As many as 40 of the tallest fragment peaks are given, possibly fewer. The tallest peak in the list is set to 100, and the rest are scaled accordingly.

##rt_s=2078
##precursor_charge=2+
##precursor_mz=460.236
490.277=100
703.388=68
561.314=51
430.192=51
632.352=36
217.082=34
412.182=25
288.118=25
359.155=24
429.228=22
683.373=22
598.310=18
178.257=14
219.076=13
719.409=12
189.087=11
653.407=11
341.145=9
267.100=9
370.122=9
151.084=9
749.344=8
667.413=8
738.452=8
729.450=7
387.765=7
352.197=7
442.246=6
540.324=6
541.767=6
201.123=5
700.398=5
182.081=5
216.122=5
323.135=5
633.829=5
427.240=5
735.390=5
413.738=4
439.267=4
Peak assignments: y4 490.28, y5 561.31, y6 632.35, y7 703.39, y7(2+) 352.20, b2 217.08, b3 288.12, b4 359.16, b5 430.19, b4-H2O 341.15, b5-H2O 412.18, a2 189.09
Top hit: SEAAAPRAF
Estimated confidence: 0.99
Mods: none | Elemental formula: C40H62N12O13 | Share of listed intensity explained: 65% | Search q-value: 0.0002 | Organism: Homo sapiens | Neutral mass: 918.457 Da | Order not fixed by the main ion series: S1-E2, P6-F9

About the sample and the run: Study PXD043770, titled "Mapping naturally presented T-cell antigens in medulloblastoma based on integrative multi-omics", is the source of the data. Sample from Homo sapiens. Experimental condition: material: brain tumor tissue; clinical group: medulloblastoma; extract: HLA class I immunoprecipitation (W6/32). A protease was not used on the sample before the peptides were measured. MS/MS on Orbitrap Fusion Lumos, fragmentation by CID.